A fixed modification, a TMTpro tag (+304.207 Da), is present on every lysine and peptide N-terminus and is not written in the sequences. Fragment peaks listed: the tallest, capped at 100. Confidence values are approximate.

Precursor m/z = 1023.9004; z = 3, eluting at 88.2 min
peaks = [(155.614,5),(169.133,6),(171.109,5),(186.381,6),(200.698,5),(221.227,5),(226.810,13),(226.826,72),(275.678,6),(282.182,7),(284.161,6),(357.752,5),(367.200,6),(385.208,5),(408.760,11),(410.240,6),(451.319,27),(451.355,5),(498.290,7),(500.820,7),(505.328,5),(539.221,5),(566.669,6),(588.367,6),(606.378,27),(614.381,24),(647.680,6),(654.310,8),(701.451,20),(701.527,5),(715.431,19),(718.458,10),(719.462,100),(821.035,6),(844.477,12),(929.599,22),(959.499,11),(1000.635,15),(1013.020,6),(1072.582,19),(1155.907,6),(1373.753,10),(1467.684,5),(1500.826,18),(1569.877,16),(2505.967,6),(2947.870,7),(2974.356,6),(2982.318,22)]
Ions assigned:
  451.32 y1 +K
  614.38 y2 +Y
  715.43 y3 +T
  844.48 y4 +E
  959.50 y5 +D
  1072.58 y6 +L
  1373.75 y9 +STI
  1569.88 y11 +PV
  505.33 b2 +SL
  606.38 b3 +T
  719.46 b4 +I
  929.60 b6 +PI
  1000.64 b7 +A
  1500.83 b12
  588.37 b3-H2O
  701.45 b4-H2O
  282.18 internal PIA
  284.16 internal PVS
  385.21 internal PVST
  410.24 internal PIAQ
  498.29 internal PVSTI
  654.31 internal PIAQED
Plausible peptides:
- SLTIPIAQEDGAPVSTILDETYK: 0.99
Elemental formula: C125[13C]14H227N27[15N]4O45
Theoretical neutral mass: 3068.6778 Da
Precursor mass error: +0.5 ppm
Matched intensity: 61%
Cleavages seen: 13 of 22
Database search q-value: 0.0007
Peptide ends: one end was not made by the enzyme
Residues whose order the peaks leave open: S1-L2, P5-I6, Q8-A12, P13-V14, S15-I17

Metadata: The digestion used trypsin. The instrument in this experiment was Orbitrap Fusion Lumos.